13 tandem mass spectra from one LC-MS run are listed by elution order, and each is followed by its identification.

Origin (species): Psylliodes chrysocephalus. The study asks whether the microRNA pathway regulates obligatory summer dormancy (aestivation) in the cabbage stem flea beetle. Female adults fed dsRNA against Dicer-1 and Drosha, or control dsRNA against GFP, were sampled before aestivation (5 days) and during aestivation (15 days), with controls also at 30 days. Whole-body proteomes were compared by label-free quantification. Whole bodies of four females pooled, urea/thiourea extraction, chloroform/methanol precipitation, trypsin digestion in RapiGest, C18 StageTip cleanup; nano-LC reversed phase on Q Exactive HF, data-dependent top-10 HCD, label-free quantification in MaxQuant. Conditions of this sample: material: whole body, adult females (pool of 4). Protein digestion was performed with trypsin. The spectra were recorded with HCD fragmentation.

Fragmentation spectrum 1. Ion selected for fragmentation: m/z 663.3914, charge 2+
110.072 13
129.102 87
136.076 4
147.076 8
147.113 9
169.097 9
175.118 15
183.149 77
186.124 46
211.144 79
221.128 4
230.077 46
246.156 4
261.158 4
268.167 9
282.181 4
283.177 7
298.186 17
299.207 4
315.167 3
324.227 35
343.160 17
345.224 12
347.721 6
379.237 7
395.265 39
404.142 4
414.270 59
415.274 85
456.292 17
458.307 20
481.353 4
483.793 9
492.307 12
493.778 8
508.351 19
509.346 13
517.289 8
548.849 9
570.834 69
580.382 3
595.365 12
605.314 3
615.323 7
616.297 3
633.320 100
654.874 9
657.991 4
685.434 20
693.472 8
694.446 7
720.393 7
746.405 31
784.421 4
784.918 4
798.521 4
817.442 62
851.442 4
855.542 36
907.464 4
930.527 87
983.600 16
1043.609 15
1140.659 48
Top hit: GKPIIALPSSTNK, very strong, 99%
Theoretical neutral mass: 1324.7715 Da
Matched intensity: 51%
Taxon: Psylliodes chrysocephalus
Neutral mass: 1324.768 Da
Fragment annotation: 633.32 (y6); 129.10 (y1-H2O); 930.53 (y9); 570.83 (y11 2+); 817.44 (y8); 1140.66 (y11); 186.12 (b2); 395.27 (internal PIIA); 324.23 (internal PII); 746.41 (y7); 508.35 (internal PIIAL); 1043.61 (y10); 509.35 (b5); 654.87 (prec-NH3 2+); 169.10 (b2-NH3); 147.11 (y1); 693.47 (b7); 379.24 (b4-NH3); 283.18 (b3); 261.16 (y2); 481.35 (a5); 282.18 (b6-NH3 2+); 616.30 (y6-NH3); 580.38 (b6)

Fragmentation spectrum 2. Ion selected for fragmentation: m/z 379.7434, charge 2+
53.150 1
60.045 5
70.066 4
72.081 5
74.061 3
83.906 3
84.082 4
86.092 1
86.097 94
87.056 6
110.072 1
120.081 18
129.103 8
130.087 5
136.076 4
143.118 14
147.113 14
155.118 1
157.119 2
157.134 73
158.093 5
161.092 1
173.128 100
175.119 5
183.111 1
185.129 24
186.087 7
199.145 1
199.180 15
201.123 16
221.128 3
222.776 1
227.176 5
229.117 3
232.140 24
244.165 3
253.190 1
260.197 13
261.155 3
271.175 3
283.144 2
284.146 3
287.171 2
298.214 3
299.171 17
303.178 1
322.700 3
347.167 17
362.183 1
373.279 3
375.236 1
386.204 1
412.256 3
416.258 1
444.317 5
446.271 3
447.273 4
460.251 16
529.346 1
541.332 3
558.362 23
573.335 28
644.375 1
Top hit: SLNAIIK, very strong, 99%
Theoretical neutral mass: 757.4698 Da
Matched intensity: 71%
Taxon: Psylliodes chrysocephalus
Neutral mass: 757.472 Da
Fragment annotation: 173.13 (a2); 86.10 (Imm-L/I); 157.13 (internal AI-CO); 185.13 (internal AI); 558.36 (y5); 299.17 (internal LNA); 201.12 (b2); 199.18 (internal II-CO); 147.11 (y1); 260.20 (y2); 129.10 (y1-H2O); 186.09 (internal NA); 87.06 (Imm-N); 60.05 (a1); 130.09 (y1-NH3); 227.18 (internal II); 158.09 (internal NA-CO); 444.32 (y4); 84.08 (Imm-K-NH3); 373.28 (y3); 541.33 (y5-NH3); 412.26 (internal LNAI); 298.21 (internal AII); 287.17 (a3); 183.11 (b2-H2O); 386.20 (b4)

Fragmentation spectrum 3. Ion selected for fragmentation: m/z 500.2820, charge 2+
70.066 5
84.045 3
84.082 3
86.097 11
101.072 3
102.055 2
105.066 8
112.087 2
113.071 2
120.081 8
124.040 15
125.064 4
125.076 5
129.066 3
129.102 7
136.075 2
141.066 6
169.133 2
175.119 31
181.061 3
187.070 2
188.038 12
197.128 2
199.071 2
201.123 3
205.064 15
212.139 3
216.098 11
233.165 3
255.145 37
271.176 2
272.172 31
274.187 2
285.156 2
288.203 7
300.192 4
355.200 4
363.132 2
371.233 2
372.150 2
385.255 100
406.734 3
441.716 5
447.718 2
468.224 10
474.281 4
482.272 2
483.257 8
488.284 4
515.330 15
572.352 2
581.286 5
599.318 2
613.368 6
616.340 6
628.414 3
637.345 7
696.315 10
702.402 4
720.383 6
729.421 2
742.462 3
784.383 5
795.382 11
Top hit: AGENIGALVR, strong, 90%
Theoretical neutral mass: 998.5509 Da
Matched intensity: 16%
Taxon: Psylliodes chrysocephalus
Neutral mass: 998.549 Da
Fragment annotation: 175.12 (y1); 515.33 (y5); 86.10 (Imm-L/I); 101.07 (a2); 628.41 (y6); 129.07 (b2); 84.05 (Imm-E-H2O); 742.46 (y7); 102.06 (Imm-E); 112.09 (Imm-R-NH3); 274.19 (y2); 372.15 (b4)

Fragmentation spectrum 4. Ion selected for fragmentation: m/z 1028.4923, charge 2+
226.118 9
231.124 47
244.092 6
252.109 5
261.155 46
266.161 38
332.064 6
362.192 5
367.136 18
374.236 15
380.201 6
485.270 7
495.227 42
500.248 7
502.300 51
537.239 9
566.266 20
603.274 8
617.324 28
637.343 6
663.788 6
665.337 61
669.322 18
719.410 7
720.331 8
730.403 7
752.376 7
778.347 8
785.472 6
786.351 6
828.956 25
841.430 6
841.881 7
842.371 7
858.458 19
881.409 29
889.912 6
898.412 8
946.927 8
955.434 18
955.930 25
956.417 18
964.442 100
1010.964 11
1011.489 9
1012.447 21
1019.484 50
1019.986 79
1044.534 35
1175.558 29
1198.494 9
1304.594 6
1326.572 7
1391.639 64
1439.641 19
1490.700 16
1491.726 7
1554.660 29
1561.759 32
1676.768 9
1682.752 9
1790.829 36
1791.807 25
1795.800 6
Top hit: KHNDAVSEMGEQIDQLNK, very strong, 99%
Theoretical neutral mass: 2054.9691 Da
Matched intensity: 82%
Taxon: Psylliodes chrysocephalus
Neutral mass: 2054.970 Da
Fragment annotation: 964.44 (y17 2+); 1019.99 (prec-NH3 2+); 1391.64 (y12); 665.34 (b6); 502.30 (y4); 1019.48 (prec-H2O 2+); 261.16 (y2); 495.23 (b4); 266.16 (b2); 1790.83 (y16); 1044.53 (y9); 1561.76 (y14); 1175.56 (y10); 1554.66 (b14); 881.41 (b8); 617.32 (y5); 955.93 (y17-NH3 2+); 1012.45 (b9); 566.27 (b5); 858.46 (y7); 1439.64 (b13); 955.43 (b17 2+); 367.14 (internal HND); 1490.70 (y13); 374.24 (y3); 1676.77 (y15); 1198.49 (b11); 1682.75 (b15); 946.93 (b17-NH3 2+); 898.41 (b16 2+); 720.33 (b13 2+); 752.38 (b7); 1326.57 (b12); 841.88 (b15 2+); 730.40 (y6); 485.27 (y4-NH3); 637.34 (a6); 1304.59 (y11); 380.20 (b3); 889.91 (b16-NH3 2+); 1795.80 (b16); 841.43 (y7-NH3); 244.09 (internal DQ); 663.79 (b12 2+); 362.19 (b3-H2O); 252.11 (internal HN)

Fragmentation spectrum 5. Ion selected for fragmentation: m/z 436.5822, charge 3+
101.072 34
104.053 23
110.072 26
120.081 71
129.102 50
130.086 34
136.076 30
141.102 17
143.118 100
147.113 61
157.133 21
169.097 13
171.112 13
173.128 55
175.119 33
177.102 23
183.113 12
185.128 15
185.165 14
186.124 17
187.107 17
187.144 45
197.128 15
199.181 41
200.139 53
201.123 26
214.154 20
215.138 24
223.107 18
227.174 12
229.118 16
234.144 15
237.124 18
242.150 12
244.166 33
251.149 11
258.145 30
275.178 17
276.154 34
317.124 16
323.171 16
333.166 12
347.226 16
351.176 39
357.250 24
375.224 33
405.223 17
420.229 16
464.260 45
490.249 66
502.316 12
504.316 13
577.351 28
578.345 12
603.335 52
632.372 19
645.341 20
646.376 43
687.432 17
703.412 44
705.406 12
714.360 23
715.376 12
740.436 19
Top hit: NVHILQLDVEK, very strong, 99%
Theoretical neutral mass: 1306.7245 Da
Matched intensity: 34%
Taxon: Psylliodes chrysocephalus
Neutral mass: 1306.725 Da
Fragment annotation: 490.25 (y4); 147.11 (y1); 603.34 (y5); 129.10 (y1-H2O); 464.26 (b4); 351.18 (b3); 276.15 (y2); 101.07 (Imm-Q); 130.09 (y1-NH3); 375.22 (y3); 258.15 (y2-H2O); 577.35 (b5); 110.07 (Imm-H); 714.36 (y6-NH3); 186.12 (a2); 705.41 (b6); 333.17 (b3-H2O)

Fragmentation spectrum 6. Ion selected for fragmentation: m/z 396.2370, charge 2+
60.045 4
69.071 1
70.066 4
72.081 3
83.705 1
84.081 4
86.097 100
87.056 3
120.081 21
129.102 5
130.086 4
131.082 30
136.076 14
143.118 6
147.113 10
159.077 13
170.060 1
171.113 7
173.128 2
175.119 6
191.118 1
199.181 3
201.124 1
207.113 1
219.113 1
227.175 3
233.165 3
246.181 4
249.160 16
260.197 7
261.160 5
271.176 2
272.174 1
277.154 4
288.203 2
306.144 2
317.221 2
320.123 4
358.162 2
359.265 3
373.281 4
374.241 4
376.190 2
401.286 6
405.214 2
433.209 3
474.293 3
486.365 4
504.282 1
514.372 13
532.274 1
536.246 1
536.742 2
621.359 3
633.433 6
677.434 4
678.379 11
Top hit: LGFDLVK, very strong, 99%
Theoretical neutral mass: 790.4589 Da
Matched intensity: 51%
Taxon: Psylliodes chrysocephalus
Neutral mass: 790.459 Da
Fragment annotation: 86.10 (Imm-L/I); 120.08 (Imm-F); 678.38 (y6); 147.11 (y1); 171.11 (b2); 143.12 (a2); 129.10 (y1-H2O); 320.12 (internal GFD); 130.09 (y1-NH3); 84.08 (Imm-K-NH3); 246.18 (y2); 433.21 (b4); 72.08 (Imm-V); 474.29 (y4); 621.36 (y5); 359.27 (y3); 405.21 (a4)
Apparently also in the isolation window: SAFLILK/2 at m/z 396.25, with 159.08 (b2); 260.20 (y2); 306.14 (b3); 373.28 (y3); 486.37 (y4); 633.43 (y5)

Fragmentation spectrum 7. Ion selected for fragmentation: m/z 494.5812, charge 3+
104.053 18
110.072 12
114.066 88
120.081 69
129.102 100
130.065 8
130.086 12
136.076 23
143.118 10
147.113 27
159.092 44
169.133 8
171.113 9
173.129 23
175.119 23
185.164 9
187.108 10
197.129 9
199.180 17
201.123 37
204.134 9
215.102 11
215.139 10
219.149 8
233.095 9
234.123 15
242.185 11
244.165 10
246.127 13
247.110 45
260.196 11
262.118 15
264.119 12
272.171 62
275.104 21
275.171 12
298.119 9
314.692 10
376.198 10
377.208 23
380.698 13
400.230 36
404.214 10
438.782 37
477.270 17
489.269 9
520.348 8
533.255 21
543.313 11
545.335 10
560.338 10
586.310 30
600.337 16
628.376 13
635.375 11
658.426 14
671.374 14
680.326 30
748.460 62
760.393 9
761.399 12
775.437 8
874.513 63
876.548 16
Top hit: KSLVDQMFEEAGK, very strong, 99%
Theoretical neutral mass: 1480.7232 Da
Matched intensity: 25%
Taxon: Psylliodes chrysocephalus
Neutral mass: 1480.722 Da
Fragment annotation: 129.10 (y1-H2O); 120.08 (Imm-F); 680.33 (y6); 147.11 (y1); 533.26 (y5); 104.05 (Imm-M); 671.37 (b6); 275.17 (y3); 130.09 (y1-NH3); 543.31 (b5); 404.21 (y4); 187.11 (y2-NH3); 204.13 (y2)

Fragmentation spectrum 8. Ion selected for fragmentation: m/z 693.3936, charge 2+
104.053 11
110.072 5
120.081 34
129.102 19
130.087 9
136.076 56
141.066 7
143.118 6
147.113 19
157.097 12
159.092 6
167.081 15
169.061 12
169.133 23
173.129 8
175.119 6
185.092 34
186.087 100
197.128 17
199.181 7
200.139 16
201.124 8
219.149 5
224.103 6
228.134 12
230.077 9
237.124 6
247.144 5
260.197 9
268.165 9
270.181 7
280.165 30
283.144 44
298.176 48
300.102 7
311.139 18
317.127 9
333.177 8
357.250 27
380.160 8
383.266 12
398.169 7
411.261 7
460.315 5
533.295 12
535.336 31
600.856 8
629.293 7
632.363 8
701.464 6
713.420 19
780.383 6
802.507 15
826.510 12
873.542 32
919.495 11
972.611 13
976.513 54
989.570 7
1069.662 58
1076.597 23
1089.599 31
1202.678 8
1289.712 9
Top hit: ANMPVATLQSILK, very strong, 99%
Theoretical neutral mass: 1384.7748 Da
Matched intensity: 34%
Taxon: Psylliodes chrysocephalus
Neutral mass: 1384.773 Da
Fragment annotation: 186.09 (b2); 1069.66 (y10); 873.54 (y8); 535.34 (y10 2+); 129.10 (y1-H2O); 147.11 (y1); 802.51 (y7); 972.61 (y9); 169.06 (b2-NH3); 104.05 (Imm-M); 130.09 (y1-NH3); 317.13 (b3); 268.17 (internal PVA); 260.20 (y2); 600.86 (y11 2+); 300.10 (b3-NH3); 701.46 (y6); 460.32 (y4)

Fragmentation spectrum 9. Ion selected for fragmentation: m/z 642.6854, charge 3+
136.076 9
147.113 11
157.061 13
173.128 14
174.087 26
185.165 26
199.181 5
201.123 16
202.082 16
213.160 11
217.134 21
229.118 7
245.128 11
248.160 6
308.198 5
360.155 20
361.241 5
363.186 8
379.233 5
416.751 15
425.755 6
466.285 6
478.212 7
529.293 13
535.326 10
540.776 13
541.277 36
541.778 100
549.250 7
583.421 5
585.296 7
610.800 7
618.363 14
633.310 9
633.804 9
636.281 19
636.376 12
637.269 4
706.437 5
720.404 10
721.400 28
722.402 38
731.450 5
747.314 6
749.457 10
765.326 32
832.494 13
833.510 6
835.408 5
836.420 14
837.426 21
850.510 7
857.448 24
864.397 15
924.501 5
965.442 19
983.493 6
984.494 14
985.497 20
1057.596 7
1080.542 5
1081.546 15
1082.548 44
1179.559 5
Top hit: VIPPLAGVTITVESADSEK, very strong, 99%
Theoretical neutral mass: 1925.0357 Da
Matched intensity: 23%
Taxon: Psylliodes chrysocephalus
Neutral mass: 1925.034 Da
Fragment annotation: 765.33 (y7); 185.17 (a2); 857.45 (y17 2+); 636.28 (y6); 965.44 (y9); 864.40 (y8); 213.16 (b2); 147.11 (y1); 535.33 (internal PPLAGV); 363.19 (y3); 549.25 (y5); 478.21 (y4); 747.31 (y7-H2O); 379.23 (internal PPLA); 308.20 (internal IPP); 1179.56 (y11)

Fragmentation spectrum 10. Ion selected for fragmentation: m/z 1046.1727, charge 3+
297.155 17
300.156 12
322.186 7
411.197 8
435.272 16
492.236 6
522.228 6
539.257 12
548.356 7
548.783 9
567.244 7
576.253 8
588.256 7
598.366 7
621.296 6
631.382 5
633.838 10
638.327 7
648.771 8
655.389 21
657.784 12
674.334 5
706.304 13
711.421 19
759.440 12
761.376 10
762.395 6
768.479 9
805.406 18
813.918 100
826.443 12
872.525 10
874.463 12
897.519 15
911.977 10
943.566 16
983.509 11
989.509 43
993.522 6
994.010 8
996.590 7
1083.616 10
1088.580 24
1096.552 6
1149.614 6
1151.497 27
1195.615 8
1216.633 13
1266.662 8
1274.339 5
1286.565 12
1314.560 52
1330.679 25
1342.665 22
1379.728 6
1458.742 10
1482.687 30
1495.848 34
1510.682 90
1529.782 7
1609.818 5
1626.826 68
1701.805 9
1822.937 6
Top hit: SFGTEDRETQYPVPAQNQVYDYILFR, very strong, 99%
Theoretical neutral mass: 3135.4938 Da
Matched intensity: 68%
Taxon: Psylliodes chrysocephalus
Neutral mass: 3135.496 Da
Fragment annotation: 813.92 (y13 2+); 1510.68 (b13); 1626.83 (y13); 1314.56 (b11); 989.51 (y7); 1482.69 (a13); 1151.50 (b10); 1330.68 (y10); 1088.58 (y8); 711.42 (y5); 805.41 (y13-NH3 2+); 297.16 (internal PAQ); 435.27 (y3); 1216.63 (y9); 706.30 (b12 2+); 657.78 (b11 2+); 1286.57 (b22-NH3 2+); 539.26 (internal PAQNQ); 826.44 (y6); 1458.74 (y11); 911.98 (y15 2+); 576.25 (b10 2+); 411.20 (internal PAQN); 648.77 (b11-H2O 2+); 567.24 (b10-H2O 2+); 322.19 (y2); 1529.78 (y12); 638.33 (internal PAQNQV); 548.36 (y4); 1822.94 (y15); 1609.82 (y13-NH3)

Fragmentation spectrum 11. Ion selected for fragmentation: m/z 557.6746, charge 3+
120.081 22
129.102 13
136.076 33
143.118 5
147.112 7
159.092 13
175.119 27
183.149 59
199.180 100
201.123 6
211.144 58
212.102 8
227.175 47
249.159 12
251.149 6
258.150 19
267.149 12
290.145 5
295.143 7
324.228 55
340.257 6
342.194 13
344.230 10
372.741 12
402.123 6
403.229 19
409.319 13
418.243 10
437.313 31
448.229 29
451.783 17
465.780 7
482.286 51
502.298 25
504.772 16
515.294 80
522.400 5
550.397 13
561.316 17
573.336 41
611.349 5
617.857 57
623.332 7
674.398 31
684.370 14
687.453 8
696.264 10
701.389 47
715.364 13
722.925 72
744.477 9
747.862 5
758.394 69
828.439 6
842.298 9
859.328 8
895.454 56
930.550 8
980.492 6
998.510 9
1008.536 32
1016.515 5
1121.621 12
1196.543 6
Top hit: ILPLLILHGWPGSVR, very strong, 99%
Theoretical neutral mass: 1670.0032 Da
Matched intensity: 69%
Taxon: Psylliodes chrysocephalus
Neutral mass: 1670.002 Da
Fragment annotation: 199.18 (a2); 515.29 (y5); 722.93 (y13 2+); 758.39 (y7); 183.15 (internal LP-CO); 211.14 (internal LP); 617.86 (y11 2+); 895.45 (y8); 324.23 (b3); 482.29 (y13 3+); 227.18 (b2); 1008.54 (y9); 674.40 (y12 2+); 437.31 (b4); 448.23 (y8 2+); 175.12 (y1); 258.15 (y5 2+); 561.32 (y10 2+); 504.77 (y9 2+); 409.32 (a4); 550.40 (b5); 159.09 (Imm-W); 1121.62 (y10); 418.24 (y4); 687.45 (internal PLLILH); 251.15 (internal LH); 340.26 (internal LLI); 522.40 (a5)

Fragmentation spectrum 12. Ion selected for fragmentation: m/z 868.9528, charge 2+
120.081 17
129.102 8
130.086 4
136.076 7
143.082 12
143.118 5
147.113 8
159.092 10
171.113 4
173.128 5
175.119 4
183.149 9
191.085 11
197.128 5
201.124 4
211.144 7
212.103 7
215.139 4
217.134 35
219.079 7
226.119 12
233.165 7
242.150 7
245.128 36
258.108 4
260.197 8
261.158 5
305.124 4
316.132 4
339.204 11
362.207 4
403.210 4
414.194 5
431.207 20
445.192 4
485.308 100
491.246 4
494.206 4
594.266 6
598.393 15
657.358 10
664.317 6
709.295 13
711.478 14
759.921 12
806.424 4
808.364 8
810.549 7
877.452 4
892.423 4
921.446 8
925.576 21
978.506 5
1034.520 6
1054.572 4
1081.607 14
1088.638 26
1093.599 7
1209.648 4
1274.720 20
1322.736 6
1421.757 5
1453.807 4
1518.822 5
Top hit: SMPFWYDVIIPQLK, strong, 90%
Theoretical neutral mass: 1735.9008 Da
Matched intensity: 71%
Taxon: Psylliodes chrysocephalus
Neutral mass: 1735.891 Da
Fragment annotation: 485.31 (y4); 245.13 (internal PF); 217.13 (internal PF-CO); 1088.64 (y9); 925.58 (y8); 1274.72 (y10); 431.21 (internal PFW); 120.08 (Imm-F); 598.39 (y5); 711.48 (y6); 709.30 (internal PFWYD); 759.92 (y12 2+); 226.12 (internal PQ); 339.20 (internal IPQ); 191.09 (a2); 159.09 (Imm-W); 183.15 (internal IP-CO); 808.36 (internal PFWYDV); 129.10 (y1-H2O); 260.20 (y2); 147.11 (y1); 219.08 (b2); 810.55 (y7); 136.08 (Imm-Y); 211.14 (internal IP); 242.15 (internal QL); 1518.82 (y12); 316.13 (b3); 445.19 (b4-H2O); 130.09 (y1-NH3)

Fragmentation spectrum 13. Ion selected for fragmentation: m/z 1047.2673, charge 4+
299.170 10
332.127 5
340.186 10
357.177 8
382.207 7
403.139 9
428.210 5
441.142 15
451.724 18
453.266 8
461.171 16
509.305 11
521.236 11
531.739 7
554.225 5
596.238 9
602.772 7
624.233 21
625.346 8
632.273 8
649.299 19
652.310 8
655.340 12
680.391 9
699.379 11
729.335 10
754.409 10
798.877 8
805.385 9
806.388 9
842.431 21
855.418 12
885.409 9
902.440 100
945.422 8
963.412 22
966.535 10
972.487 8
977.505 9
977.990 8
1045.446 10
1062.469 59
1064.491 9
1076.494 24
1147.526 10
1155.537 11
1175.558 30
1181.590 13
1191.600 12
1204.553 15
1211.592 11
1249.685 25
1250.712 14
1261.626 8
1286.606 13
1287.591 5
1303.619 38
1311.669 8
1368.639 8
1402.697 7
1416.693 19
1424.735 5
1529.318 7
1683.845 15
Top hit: MAEEYPELIAGVVC[Carbamidomethyl]QNPLFLNNPGLIQLC[Carbamidomethyl]PGVQMENK, very strong, 99%
Theoretical neutral mass: 4185.0407 Da
Matched intensity: 64%
Taxon: Psylliodes chrysocephalus
Neutral mass: 4185.040 Da
Fragment annotation: 902.44 (y8); 1062.47 (y9); 1303.62 (b12); 1175.56 (y10); 1076.49 (b9); 963.41 (b8); 842.43 (y15 2+); 624.23 (b5); 1416.69 (y12); 649.30 (y5); 451.72 (y8 2+); 461.17 (b4); 1683.85 (y15); 1204.55 (b11); 699.38 (internal PLFLNN); 521.24 (y4); 509.31 (internal PGLIQ); 1147.53 (b10); 1045.45 (y9-NH3); 340.19 (internal PEL); 596.24 (a5); 885.41 (y8-NH3); 806.39 (y7 M+1); 805.39 (y7); 403.14 (internal C[Carbamidomethyl]QN); 632.27 (y5-NH3); 652.31 (y11 2+); 531.74 (y9 2+); 382.21 (internal NPGL); 1402.70 (b13); 332.13 (b3)